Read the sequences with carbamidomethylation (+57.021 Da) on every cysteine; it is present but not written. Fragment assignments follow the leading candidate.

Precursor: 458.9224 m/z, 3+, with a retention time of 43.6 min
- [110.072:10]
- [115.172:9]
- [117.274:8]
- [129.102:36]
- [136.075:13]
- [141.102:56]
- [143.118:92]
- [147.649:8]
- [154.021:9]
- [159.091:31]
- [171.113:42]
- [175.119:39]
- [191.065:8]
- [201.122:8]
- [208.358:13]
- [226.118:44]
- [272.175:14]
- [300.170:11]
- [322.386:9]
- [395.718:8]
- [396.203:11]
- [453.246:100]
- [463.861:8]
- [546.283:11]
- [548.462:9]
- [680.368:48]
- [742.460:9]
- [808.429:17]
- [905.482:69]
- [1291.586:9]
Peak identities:
y7²⁺	453.246
a2	143.118
y7	905.482
y5	680.368
internal-PQ	226.118
b2	171.113
y1	175.119
W immonium	159.091
y6	808.429
internal-IW-CO	272.175
Y immonium	136.075
y6-NH3²⁺	396.203
y8²⁺	546.283
internal-IW	300.170
y6-H2O²⁺	395.718
Peptide: AVIWPQYVKDR
ID confidence: 99%
Precursor error: -0.1 ppm; Intensity explained: 73%; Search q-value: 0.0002; Source protein: Growth hormone-inducible transmembrane protein (GHITM, Q9H3K2); Position in protein: 113-123; Neutral mass: 1373.745 Da; Order not fixed by the main ion series: A1-V2, Y7-D10

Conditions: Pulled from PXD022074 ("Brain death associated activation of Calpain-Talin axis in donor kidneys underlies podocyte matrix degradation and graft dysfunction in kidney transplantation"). The material is from Homo sapiens. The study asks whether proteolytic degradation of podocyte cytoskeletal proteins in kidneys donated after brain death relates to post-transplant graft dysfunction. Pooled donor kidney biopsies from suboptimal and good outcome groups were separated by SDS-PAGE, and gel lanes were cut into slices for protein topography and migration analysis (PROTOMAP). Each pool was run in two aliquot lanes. Experimental condition: run type: fraction series; material: kidney cortex biopsy, pooled; fraction: gel slice 03. The peptides result from digestion with trypsin. The spectra were recorded on Q Exactive HF.